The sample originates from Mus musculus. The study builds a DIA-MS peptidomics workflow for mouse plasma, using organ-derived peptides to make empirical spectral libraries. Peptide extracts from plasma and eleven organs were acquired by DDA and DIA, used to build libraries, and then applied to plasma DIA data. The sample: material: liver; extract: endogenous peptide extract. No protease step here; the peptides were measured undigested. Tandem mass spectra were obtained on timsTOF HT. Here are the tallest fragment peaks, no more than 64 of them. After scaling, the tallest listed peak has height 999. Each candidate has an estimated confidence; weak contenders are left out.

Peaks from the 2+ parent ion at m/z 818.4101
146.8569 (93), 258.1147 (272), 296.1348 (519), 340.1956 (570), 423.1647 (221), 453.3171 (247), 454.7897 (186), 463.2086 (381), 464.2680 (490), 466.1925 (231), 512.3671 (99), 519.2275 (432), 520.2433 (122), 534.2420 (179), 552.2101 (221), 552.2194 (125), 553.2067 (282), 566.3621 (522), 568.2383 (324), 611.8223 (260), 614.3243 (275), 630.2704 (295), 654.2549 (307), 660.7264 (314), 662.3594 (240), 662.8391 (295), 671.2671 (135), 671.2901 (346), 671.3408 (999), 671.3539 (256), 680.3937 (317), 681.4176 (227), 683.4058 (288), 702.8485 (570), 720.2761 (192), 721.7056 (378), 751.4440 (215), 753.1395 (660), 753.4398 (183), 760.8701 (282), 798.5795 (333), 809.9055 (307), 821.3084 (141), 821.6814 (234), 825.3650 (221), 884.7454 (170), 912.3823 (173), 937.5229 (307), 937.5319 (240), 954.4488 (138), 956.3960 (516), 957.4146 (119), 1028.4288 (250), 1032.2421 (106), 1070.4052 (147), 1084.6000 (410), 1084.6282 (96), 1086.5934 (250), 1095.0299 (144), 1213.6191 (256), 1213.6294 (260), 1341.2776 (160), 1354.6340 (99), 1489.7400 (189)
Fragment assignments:
  566.3621 y5
  751.4440 y7 +AN
  937.5229 y8 +W
  1084.6000 y9 +F
  1213.6294 y10 +E
  671.3539 y11(2+) +Q
  423.1647 b3 +MYQ
  552.2101 b4 +E
  956.3960 b7 +FWA
  760.8701 b12(2+)
  662.8391 y11-NH3(2+)
  340.1956 internal NPK
  568.2383 internal YQEF
Putative peptide: MYQEFWANPKPKP
Probability: 99%
Elemental formula: C78H110N18O19S; Calculated monoisotopic mass: 1634.7915 Da; Mass error: +8.6 ppm; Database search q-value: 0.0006; Observed mass: 1634.806 Da